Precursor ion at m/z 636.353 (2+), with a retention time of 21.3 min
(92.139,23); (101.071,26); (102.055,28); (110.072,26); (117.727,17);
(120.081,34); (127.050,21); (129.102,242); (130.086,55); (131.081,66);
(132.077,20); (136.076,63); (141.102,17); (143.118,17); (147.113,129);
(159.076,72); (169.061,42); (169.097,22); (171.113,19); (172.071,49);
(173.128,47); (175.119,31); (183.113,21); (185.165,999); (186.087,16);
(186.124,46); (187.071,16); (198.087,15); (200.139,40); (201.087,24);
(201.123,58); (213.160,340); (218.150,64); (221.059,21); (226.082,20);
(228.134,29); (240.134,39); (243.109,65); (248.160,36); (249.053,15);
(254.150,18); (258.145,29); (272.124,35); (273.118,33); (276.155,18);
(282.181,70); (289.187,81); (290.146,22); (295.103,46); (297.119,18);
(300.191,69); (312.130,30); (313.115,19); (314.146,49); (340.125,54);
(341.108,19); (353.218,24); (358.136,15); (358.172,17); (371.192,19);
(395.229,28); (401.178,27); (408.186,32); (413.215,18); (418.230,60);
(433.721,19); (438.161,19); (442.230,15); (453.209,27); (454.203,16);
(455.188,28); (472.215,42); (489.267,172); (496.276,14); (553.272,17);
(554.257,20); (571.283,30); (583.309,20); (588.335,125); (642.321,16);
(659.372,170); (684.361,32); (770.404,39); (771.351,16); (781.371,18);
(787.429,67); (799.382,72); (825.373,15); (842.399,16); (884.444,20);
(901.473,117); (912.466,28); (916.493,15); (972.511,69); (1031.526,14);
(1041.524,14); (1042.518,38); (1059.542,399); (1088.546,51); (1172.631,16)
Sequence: VISANQAVAEAAK
Posterior probability: 0.99
Molecular formula: C54H94N16O19; Theoretical neutral mass: 1270.6881 Da; Explained intensity: 72%; Backbone bonds with an ion: 12 of 12; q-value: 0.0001; Organism: Methanothermobacter thermautotrophicus
Annotated peaks: 185.165 a2, 1059.542 y11, 213.160 b2, 129.102 y1-H2O, 489.267 y5, 659.372 y7, 147.113 y1, 588.335 y6, 901.473 y9, 289.187 y3, 159.076 internal SA, 282.181 b3-H2O, 972.511 y10, 300.191 b3, 787.429 y8, 131.081 internal SA-CO, 243.109 internal NQ, 218.150 y2, 418.230 y4, 201.123 y2-NH3, 130.086 y1-NH3, 314.146 internal ANQ, 200.139 y2-H2O, 770.404 y8-NH3, 1042.518 y11-NH3, 272.124 internal AEA, 273.118 internal SAN, 684.361 b7, 102.055 E immonium, 401.178 internal SANQ, 101.071 Q immonium, 353.218 b4-H2O, 201.087 internal AE, 884.444 y9-NH3, 371.192 internal AVAE, 171.113 internal AV, 413.215 internal NQAV, 143.118 internal AV-CO, 186.087 internal AN, 1172.631 y12, 442.230 y9-H2O 2+, 1041.524 y11-H2O

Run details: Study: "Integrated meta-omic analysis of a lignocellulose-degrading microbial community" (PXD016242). Sample conditions: organism: SEM1b microbial consortium (Ruminiclostridium thermocellum, Coprothermobacter proteolyticus, Methanothermobacter thermautotrophicus and others); material: cells from culture; medium: spruce cellulose medium; time: 23 h. Protein digestion was performed with trypsin. Instrument: Q Exactive (fragmentation by HCD).